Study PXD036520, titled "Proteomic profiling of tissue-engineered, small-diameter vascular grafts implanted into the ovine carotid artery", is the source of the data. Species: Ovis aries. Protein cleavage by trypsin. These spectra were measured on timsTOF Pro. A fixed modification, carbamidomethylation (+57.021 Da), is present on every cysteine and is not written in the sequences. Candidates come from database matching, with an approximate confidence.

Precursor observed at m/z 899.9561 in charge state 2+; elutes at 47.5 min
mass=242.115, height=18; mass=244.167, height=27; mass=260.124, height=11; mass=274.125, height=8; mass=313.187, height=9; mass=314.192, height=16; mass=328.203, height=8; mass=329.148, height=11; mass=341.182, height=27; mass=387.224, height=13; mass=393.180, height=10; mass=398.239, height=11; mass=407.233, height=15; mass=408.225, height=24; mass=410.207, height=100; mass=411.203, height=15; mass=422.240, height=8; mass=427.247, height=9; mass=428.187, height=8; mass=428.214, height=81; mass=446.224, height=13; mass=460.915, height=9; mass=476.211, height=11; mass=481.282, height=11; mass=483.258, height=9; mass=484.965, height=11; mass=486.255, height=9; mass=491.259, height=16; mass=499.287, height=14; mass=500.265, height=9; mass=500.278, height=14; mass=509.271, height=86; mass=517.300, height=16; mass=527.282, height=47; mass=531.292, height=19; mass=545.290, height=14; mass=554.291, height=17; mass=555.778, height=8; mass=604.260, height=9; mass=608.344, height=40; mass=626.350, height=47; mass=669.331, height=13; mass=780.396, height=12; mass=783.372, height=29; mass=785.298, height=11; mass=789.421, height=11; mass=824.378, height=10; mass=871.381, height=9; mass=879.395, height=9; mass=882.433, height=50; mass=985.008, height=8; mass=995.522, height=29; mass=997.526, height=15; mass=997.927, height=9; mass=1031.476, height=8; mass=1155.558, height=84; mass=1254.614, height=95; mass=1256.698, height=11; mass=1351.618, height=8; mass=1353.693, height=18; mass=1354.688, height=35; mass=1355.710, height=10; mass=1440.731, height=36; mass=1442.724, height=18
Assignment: TGTVSVVCLVNDFYPK
Confidence: high, 99%
Lower-ranked matches: -
Modified residues: only the fixed ones
Monoisotopic mass: 1797.8971 Da
Cleavages seen: 12 of 15
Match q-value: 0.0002
Source protein: Ig-like domain-containing protein (JEQ12_013893, A0A836A6X3)
Species: Ovis aries
Precursor neutral mass: 1797.898 Da
Order taken from the database: T1-T3, P15-K16
Ion assignments:
y10 1254.614
y9 1155.558
b5-H2O 428.214
y7 882.433
b7-H2O 626.350
b6-H2O 527.282
y12 1440.731
y8 995.522
y6 783.372
y2 244.167
b4-H2O 341.182
y11 1353.693
b3-H2O 242.115
y4 554.291
a6 517.300
y3 407.233
b6 545.290
y5 669.331
b5 446.224
int. TVSV 387.224
b3 260.124
int. VND 329.148
int. CL 274.125